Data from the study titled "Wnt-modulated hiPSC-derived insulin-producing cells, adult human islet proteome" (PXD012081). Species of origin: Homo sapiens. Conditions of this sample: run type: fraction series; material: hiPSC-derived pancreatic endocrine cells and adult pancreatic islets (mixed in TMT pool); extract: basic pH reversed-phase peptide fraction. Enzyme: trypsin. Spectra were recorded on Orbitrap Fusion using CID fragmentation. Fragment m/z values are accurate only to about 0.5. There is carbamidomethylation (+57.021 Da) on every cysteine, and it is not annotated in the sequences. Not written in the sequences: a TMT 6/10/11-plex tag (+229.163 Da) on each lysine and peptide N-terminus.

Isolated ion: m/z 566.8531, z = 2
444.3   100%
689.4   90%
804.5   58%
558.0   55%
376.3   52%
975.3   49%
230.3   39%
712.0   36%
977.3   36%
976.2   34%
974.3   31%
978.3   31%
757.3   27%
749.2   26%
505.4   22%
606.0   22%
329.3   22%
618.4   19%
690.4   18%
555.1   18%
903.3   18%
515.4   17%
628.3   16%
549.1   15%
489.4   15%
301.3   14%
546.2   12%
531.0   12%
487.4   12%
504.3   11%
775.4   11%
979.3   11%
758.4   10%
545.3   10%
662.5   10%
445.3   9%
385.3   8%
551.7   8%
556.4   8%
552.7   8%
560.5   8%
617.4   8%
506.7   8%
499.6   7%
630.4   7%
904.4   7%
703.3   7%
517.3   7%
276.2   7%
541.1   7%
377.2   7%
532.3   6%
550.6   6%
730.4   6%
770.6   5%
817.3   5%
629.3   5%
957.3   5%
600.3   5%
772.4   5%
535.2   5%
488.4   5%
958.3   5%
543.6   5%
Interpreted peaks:
444.3 → y3 or b2
487.4 → a3
515.4 → b3
558.0 → precursor-H2O++
600.3 → y5-H2O
618.4 → y5
689.4 → y6
690.4 → y6 M+1
Leading candidate: TIASSRLR (65%) or ATLLESIR as its M+1 isotope (15%) or another sequence or form (20%)